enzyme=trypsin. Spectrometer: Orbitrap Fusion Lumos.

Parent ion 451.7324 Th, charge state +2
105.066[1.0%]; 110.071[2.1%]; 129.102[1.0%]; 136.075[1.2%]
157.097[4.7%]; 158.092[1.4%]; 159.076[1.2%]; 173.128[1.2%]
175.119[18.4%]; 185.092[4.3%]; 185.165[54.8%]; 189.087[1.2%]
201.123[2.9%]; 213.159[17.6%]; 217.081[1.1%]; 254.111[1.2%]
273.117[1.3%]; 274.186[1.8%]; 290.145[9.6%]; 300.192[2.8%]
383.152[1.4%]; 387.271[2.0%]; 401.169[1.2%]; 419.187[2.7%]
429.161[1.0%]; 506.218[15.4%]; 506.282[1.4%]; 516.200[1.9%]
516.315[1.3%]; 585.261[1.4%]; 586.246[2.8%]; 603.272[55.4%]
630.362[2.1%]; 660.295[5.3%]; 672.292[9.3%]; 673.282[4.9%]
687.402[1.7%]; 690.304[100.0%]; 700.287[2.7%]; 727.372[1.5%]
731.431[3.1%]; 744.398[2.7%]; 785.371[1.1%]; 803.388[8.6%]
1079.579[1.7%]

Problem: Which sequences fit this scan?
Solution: VISPSEDR
Conf.: 99%

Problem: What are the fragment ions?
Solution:
m/z 175.119: y1
m/z 290.145: y2
m/z 419.187: y3
m/z 506.218: y4
m/z 603.272: y5
m/z 690.304: y6
m/z 803.388: y7
m/z 213.159: b2
m/z 300.192: b3
m/z 158.092: y1-NH3
m/z 273.117: y2-NH3
m/z 585.261: y5-H2O
m/z 586.246: y5-NH3
m/z 672.292: y6-H2O
m/z 673.282: y6-NH3
m/z 785.371: y7-H2O
m/z 185.165: a2
m/z 157.097: internal SP-CO
m/z 173.128: internal IS-CO
m/z 185.092: internal SP
m/z 189.087: internal SE-CO
m/z 201.123: internal IS
m/z 217.081: internal SE
m/z 401.169: internal SPSE
m/z 429.161: internal PSED

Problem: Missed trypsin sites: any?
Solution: Count: 0.

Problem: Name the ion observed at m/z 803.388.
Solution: The ion y7 gives the peak at m/z 803.388; it corresponds to the last 7 residues (ISPSEDR), charge 1+.

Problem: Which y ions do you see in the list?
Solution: y1, y2, y3, y4, y5, y6 and y7.

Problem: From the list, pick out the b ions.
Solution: b2 and b3.